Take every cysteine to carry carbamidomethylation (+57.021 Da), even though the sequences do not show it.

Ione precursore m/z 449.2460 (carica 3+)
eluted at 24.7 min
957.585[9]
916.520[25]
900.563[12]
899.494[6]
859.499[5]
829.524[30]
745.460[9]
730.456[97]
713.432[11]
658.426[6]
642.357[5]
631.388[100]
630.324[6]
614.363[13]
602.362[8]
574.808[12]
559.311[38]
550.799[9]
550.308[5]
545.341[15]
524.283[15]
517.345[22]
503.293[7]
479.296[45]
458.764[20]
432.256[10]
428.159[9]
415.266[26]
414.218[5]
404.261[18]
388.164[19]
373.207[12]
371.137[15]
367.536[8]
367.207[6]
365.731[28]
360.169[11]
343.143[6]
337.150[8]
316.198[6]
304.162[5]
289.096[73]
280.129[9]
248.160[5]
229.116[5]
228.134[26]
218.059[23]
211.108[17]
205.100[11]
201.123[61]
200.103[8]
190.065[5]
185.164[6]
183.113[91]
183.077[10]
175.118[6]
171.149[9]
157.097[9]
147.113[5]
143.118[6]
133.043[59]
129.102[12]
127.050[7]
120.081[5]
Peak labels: 129.102 is y1-18; 133.043 is Imm-C(cam); 147.113 is y1; 190.065 is int. CG-28; 201.123 is a2; 211.108 is b2-18; 218.059 is int. CG; 228.134 is int. NI; 229.116 is b2; 248.160 is y2; 289.096 is int. CGA; 316.198 is y5^2+; 365.731 is y6^2+; 371.137 is b3-18; 373.207 is y10^3+; 388.164 is int. VCGA; 404.261 is y3; 415.266 is y7^2+; 428.159 is b4-18; 479.296 is y9^2+; 517.345 is y4; 550.308 is y10-18^2+; 550.799 is y10-17^2+; 559.311 is y10^2+; 614.363 is y5-17; 631.388 is y5; 713.432 is y6-17; 730.456 is y6; 829.524 is y7; 900.563 is y8; 957.585 is y9
ID: EVCGAVVNIRTK (0.99)
PTMs: only the fixed ones; Elemental formula: C56H100N18O18S; Monoisotopic mass: 1344.7184 Da; Matched intensity: 69%; Residues the ladder does not order: E1-V2

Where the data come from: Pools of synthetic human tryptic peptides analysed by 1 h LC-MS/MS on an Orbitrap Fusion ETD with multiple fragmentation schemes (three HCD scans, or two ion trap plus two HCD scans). Recorded for this sample: run type: standard. The spectra were recorded with HCD fragmentation. The peptides are synthetic standards.